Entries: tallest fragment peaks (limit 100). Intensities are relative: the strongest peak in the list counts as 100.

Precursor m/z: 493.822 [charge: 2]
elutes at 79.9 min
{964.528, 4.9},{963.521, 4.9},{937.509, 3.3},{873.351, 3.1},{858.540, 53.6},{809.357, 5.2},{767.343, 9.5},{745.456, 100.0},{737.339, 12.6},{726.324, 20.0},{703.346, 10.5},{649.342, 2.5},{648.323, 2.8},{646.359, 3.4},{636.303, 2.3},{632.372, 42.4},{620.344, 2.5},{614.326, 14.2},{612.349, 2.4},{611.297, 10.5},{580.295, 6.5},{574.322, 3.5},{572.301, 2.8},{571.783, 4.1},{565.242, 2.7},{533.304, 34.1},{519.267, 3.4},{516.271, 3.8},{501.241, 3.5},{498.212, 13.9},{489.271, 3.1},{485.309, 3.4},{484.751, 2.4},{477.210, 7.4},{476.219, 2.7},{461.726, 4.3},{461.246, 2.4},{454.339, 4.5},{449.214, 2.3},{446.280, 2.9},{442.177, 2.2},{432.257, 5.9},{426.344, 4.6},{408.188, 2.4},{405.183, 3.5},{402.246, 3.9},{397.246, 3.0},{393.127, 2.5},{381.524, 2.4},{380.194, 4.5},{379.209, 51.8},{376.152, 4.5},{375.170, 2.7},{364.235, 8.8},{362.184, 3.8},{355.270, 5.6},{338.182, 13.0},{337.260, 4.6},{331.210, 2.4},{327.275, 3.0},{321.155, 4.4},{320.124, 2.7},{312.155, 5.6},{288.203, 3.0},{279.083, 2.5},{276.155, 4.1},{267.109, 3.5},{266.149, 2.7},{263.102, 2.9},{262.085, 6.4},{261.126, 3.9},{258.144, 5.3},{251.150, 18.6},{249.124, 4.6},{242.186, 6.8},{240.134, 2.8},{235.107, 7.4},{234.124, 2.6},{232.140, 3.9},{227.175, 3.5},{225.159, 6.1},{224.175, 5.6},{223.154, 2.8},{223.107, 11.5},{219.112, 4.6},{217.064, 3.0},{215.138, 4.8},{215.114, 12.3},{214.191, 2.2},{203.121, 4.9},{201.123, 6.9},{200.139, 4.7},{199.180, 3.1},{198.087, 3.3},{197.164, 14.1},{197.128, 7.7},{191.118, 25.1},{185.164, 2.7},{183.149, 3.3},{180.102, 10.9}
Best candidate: KLLVTTVGR [99%]
Modified residues: none | Intensity explained: 39% | Cleavages seen: 7 of 8 | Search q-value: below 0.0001 | Observed mass: 985.629 Da | Residues whose order the peaks leave open: G8-R9
Ion assignments:
- a2, 214.191
- y2-NH3, 215.114
- b2-H2O, 224.175
- b2-NH3, 225.159
- y2, 232.140
- TVG-H2O internal, 240.134
- b2, 242.186
- TVG internal, 258.144
- a3, 327.275
- y3, 331.210
- b3-H2O, 337.260
- b3, 355.270
- a4, 426.344
- y4, 432.257
- b4, 454.339
- parent-NH3²⁺, 485.309
- y5, 533.304
- y6, 632.372
- y7, 745.456
- y8, 858.540

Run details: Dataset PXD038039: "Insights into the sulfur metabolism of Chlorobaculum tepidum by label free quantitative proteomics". The sample analysed here came from Chlorobaculum tepidum TLS. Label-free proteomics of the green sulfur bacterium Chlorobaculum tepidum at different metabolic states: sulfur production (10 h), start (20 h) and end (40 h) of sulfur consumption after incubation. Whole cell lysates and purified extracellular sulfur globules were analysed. Conditions of this sample: material: whole cell lysate; time: 40 hours post incubation. Proteins were proteolysed with trypsin. Method used for fragmentation: HCD.